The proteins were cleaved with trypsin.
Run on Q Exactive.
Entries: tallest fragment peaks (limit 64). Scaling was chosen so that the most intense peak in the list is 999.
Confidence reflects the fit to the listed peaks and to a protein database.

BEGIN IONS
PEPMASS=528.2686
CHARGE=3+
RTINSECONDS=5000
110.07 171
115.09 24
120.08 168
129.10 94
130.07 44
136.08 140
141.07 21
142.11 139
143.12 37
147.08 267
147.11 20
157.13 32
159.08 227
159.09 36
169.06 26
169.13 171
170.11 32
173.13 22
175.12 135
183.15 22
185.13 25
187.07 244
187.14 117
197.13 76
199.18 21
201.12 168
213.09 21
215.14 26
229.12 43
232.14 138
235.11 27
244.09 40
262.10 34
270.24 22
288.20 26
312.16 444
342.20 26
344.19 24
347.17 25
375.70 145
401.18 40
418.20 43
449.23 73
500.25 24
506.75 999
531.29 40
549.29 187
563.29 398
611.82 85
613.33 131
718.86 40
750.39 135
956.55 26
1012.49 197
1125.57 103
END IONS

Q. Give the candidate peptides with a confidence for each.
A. REDVLHFDIPVDAG
Match probability: 99%
Competing matches: none in contention

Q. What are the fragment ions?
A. H immonium = 110.07, F immonium = 120.08, y2 = 147.08, int. DA-CO = 159.08, int. PV-CO = 169.13, int. DA = 187.07, int. PV = 197.13, int. DI-CO = 201.12, int. DI = 229.12, y3-H2O = 244.09, y3 = 262.10, int. PVD = 312.16, b6++ = 375.70, b3 = 401.18, b7++ = 449.23, b4 = 500.25, b8++ = 506.75, b9++ = 563.29, b10++ = 611.82, b5 = 613.33, b12++ = 718.86, b6 = 750.39, b8 = 1012.49, b9 = 1125.57

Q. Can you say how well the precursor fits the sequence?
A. The calculated m/z equals 528.2669; accordingly, the error equals +3.3 ppm.

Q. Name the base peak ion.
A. Identity of m/z 506.75: b8++ - the first 8 residues (REDVLHFD), charge 2+.

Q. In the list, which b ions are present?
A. b3, b4, b5, b6, b7, b8, b9, b10 and b12.

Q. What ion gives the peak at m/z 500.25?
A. Ion b4 is the peak at m/z 500.25: the first 4 residues (REDV), charge 1+.